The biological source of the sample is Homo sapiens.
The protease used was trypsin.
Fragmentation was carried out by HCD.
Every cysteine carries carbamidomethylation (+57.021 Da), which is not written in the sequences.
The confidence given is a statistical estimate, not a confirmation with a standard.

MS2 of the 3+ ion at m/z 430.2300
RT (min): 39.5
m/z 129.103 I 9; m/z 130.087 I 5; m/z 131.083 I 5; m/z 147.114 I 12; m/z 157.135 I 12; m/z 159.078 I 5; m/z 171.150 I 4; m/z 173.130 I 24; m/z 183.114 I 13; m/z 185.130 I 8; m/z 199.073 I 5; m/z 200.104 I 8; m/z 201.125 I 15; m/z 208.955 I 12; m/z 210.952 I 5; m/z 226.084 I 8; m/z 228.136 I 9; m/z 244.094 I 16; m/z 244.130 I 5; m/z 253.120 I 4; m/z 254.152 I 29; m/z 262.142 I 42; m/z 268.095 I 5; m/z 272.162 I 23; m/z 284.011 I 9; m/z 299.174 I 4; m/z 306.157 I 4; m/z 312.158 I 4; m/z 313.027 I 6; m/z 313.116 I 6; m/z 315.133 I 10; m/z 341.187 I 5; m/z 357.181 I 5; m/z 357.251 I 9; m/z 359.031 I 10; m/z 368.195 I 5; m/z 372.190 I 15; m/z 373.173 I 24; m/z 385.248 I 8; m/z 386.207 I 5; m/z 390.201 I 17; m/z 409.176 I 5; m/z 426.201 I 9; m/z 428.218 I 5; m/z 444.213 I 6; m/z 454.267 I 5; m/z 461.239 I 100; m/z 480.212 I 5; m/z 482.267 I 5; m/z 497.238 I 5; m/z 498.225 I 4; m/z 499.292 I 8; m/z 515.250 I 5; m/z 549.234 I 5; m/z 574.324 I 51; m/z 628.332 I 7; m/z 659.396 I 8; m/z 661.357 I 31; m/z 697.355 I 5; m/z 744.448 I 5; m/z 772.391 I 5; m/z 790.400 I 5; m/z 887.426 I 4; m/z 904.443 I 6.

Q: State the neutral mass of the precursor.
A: 1287.668 Da. Working: subtract the proton mass 1.00728 from the m/z, then multiply by 3.

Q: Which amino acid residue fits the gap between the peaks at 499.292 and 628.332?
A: Taking the difference yields 129.040, in agreement with glutamate (E), residue mass 129.043.

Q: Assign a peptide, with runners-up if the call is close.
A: LSALNESLAQDK [0.90]

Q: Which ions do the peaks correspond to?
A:
129.103 y1-H2O
130.087 y1-NH3
131.083 internal SA-CO
147.114 y1
157.135 internal AL-CO
159.078 internal SA
173.130 a2
183.114 b2-H2O
185.130 internal AL
200.104 internal AQ
201.125 b2
226.084 internal NE-H2O
228.136 internal LN
244.094 internal NE
244.130 y2-H2O
254.152 b3-H2O
262.142 y2
272.162 b3
299.174 internal ALN
315.133 internal AQD
357.181 internal LNE
357.251 a4
372.190 y3-H2O
373.173 y3-NH3
385.248 b4
386.207 internal SALN
390.201 y3
428.218 internal ALNE
444.213 y4-NH3
461.239 y4
482.267 b5-NH3
499.292 b5
574.324 y5
628.332 b6
661.357 y6
697.355 b7-H2O
772.391 y7-H2O
790.400 y7
887.426 y8-NH3
904.443 y8

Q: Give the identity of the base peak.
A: The peak at m/z 461.239 is the ion y4, which here means the last 4 residues (AQDK), charge 1+.

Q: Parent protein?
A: Rootletin (CROCC, Q5TZA2), residues 741 to 752; number of other genes with the same peptide: 1.

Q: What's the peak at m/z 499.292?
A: m/z 499.292 is identified as b5, representing the first 5 residues (LSALN), charge 1+.